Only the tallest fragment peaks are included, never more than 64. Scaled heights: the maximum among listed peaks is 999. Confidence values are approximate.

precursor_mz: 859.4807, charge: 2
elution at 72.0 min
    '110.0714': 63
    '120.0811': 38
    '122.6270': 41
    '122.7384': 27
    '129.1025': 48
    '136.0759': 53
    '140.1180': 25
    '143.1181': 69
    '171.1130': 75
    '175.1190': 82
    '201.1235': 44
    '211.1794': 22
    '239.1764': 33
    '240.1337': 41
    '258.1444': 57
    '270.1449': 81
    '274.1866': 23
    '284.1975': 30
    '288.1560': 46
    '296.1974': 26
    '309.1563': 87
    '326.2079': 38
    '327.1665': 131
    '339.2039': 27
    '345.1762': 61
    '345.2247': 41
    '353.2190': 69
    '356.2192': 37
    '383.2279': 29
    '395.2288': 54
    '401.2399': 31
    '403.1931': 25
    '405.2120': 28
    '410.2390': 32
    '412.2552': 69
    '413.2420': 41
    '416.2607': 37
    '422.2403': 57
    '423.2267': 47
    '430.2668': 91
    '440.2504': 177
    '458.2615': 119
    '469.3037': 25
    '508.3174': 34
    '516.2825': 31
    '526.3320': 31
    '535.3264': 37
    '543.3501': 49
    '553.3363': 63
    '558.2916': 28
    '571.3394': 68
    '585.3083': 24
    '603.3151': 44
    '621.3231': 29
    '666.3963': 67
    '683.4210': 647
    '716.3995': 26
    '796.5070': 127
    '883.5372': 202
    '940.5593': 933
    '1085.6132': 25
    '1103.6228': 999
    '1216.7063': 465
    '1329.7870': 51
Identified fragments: y1 at 175.1190, y2 at 274.1866, y3 at 345.2247, y4 at 416.2607, b2 at 171.1130, b3 at 258.1444, b4 at 345.1762, b5 at 458.2615, b6 at 571.3394, b3-H2O at 240.1337, b4-H2O at 327.1665, b5-H2O at 440.2504, b6-H2O at 553.3363, b7-H2O at 716.3995, a2 at 143.1181, a5 at 430.2668, a6 at 543.3501, Imm-Y at 136.0759
Plausible peptides:
#1 GLSSLLYGSIPK[+86.0004]AAVR [firm]
Molecular formula: C77H128N20O24 | Mass error: +3.4 ppm | Share of listed intensity explained: 20% | Bonds covered: 9 of 15 | Protein match: Tricarboxylate transport protein, mitochondrial (Slc25a1, Q8JZU2) | Organism: Mus musculus | Measured neutral mass: 1716.947 Da

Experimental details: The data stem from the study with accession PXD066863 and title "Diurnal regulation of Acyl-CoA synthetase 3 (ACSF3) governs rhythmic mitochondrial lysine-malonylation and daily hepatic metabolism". Organism of origin: Mus musculus. Sample conditions: material: liver; genotype: Acsf3 knockdown (sh-Acsf3); time: 21 hour; extract: anti-malonyl-lysine antibody enrichment; spike-in: heavy SILAC liver reference mix. Enzyme used for proteolysis: trypsin. Instrument = Orbitrap Exploris 480; fragmentation = HCD.